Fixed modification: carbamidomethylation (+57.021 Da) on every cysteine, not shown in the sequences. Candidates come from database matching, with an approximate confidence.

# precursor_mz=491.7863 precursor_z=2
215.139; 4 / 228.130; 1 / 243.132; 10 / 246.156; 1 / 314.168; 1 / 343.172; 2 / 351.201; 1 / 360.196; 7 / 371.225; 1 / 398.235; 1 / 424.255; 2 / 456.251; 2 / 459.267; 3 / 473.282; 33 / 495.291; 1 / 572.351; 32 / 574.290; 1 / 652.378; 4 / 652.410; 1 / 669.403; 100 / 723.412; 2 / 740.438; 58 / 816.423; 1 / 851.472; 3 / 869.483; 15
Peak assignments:
mz,ion
215.14,a2
243.13,b2
246.16,y2
314.17,b3
343.17,y3-NH3
360.20,y3
424.26,internal PVLN
456.25,y4-NH3
473.28,y4
495.29,internal PVLNA
572.35,y5
652.38,y6-NH3
669.40,y6
723.41,y7-NH3
740.44,y7
851.47,y8-H2O
869.48,y8
Proposed peptide: LEAPVLNAR, very high, 99%
Modified residues: none; Chemical formula: C43H75N13O13; Precursor mass error: -2.7 ppm; Intensity explained: 96%; Cleavages seen: 7 of 8; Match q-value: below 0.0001; Order not fixed by the main ion series: A8-R9

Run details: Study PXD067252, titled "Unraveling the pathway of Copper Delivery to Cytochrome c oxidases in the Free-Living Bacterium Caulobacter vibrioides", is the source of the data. Sample organism: Caulobacter vibrioides NA1000. Washed cell pellets lysed by pressure disruption with 0.01% SDS; FASP with DTT/iodoacetamide and overnight trypsin digestion; nanoElute C18 25 cm nano-LC coupled to timsTOF Pro, DDA-PASEF, Mascot search. The sample: strain: NA1000; material: whole cells. The digest was prepared with trypsin. The mass spectrometer was timsTOF Pro.